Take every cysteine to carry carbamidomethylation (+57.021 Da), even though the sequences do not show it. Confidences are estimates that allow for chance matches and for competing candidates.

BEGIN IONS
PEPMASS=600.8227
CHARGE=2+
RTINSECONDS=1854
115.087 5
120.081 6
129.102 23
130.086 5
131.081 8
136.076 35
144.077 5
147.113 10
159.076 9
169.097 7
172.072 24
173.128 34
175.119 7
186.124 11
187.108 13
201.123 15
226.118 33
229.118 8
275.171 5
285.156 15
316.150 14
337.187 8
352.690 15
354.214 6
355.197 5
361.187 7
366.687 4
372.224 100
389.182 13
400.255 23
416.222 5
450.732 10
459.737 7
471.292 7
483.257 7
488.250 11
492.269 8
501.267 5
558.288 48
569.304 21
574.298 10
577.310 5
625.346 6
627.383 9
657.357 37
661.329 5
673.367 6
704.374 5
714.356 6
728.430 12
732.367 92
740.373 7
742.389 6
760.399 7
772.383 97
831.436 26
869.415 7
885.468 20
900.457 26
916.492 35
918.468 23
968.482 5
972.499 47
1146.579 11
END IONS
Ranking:
1) NGIGMTGVAPGVK - 0.90
Modified residues: none
Precursor mass error: -2.0 ppm
Matched intensity: 15%
Bonds covered: 7 of 12
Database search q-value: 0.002
Measured neutral mass: 1199.631 Da
Residues the ladder does not order: N1-G2, G4-M5, G7-V8, P10-V12
Peak annotations: 916.492 -> y10, 172.072 -> b2, 400.255 -> y4, 129.102 -> y1-H2O, 285.156 -> b3, 728.430 -> y8, 147.113 -> y1, 627.383 -> y7, 471.292 -> y5, 144.077 -> a2, 130.086 -> y1-NH3
Another precursor seems to contribute: ASGKPAGYVSIDVGEPQK (3+), giving 159.076 -> b2, 275.171 -> y2, 372.224 -> y3, 501.267 -> y4, 558.288 -> y5, 569.304 -> b7, 657.357 -> y6, 732.367 -> b8, 772.383 -> y7, 831.436 -> b9, 885.468 -> y8, 918.468 -> b10, 972.499 -> y9, 1146.579 -> b12

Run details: The enzyme used for digestion was trypsin. MS/MS on Orbitrap Exploris 480, fragmentation by HCD.